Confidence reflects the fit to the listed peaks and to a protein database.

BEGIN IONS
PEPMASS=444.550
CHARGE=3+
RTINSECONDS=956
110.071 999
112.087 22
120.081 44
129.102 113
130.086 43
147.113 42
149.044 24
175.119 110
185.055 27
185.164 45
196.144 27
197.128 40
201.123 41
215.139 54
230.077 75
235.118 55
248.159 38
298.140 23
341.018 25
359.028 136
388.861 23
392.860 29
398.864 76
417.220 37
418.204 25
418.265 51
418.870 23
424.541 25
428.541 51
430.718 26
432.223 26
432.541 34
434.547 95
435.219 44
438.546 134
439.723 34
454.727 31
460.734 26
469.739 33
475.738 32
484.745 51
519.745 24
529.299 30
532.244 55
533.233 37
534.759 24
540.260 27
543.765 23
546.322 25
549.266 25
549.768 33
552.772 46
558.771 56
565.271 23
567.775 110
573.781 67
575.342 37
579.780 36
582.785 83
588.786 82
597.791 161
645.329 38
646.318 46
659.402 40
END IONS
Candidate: KEM[+15.9949]GAPGLDNQR
Confidence: highly likely, 90%
Not ruled out: -
Molecular formula: C53H90N18O20S
Matched intensity: 11%
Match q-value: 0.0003
Protein's organism: Salmo salar
Precursor neutral mass: 1330.628 Da
Ions assigned: imm. R-NH3 112.087 | y1 175.119 | y3 417.220 | precursor-H2O+++ 438.546 | y4 532.244 | b5 533.233 | y5 645.329

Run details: Species of origin: Salmo salar. Sample conditions: material: blood serum. Peptides were produced with trypsin as the protease. Which instrument and fragmentation? Q Exactive and HCD.